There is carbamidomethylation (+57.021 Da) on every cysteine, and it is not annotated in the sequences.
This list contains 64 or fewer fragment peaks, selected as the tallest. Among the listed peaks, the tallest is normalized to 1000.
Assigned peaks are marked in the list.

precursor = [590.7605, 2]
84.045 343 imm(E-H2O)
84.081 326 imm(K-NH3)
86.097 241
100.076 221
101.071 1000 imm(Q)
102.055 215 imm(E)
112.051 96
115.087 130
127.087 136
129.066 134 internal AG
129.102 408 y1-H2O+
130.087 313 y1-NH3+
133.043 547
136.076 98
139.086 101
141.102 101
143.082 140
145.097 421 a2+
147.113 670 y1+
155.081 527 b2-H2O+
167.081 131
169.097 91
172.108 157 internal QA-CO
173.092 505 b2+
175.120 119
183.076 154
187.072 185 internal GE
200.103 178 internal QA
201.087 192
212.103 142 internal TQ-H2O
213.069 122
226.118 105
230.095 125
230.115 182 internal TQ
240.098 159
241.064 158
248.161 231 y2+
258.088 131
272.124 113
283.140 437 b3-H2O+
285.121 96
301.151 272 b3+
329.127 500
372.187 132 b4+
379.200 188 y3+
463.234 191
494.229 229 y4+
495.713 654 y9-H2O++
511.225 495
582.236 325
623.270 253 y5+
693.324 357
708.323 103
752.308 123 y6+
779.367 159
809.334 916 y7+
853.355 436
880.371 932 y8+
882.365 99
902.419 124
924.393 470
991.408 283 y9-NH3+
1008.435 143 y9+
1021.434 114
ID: ATQAGEEDMTK, probability 99%
PTMs: none | Theoretical neutral mass: 1179.5078 Da | Intensity explained: 60% | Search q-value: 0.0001 | From protein: Ankyrin repeat protein 1 (GL50803_0016915, A8B9H3) | Order not fixed by the main ion series: A1-T2
Probable second peptide in the scan: CPACTEGCVK, charge 2, m/z 591.24; its peaks: 258.088 is b2+ | 329.127 is b3+ | 463.234 is y4+ | 693.324 is y6+ | 853.355 is y7+ | 924.393 is y8+

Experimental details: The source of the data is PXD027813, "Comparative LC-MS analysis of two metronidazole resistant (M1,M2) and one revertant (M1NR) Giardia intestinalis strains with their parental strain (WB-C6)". The sample material stems from Giardia lamblia ATCC 50803. Recorded for this sample: material: trophozoite cells; medium: TYI-S-33; strain: WB-C6; genotype: parental, metronidazole sensitive. Proteins were digested with trypsin. Data were collected with HCD fragmentation on Q Exactive Plus.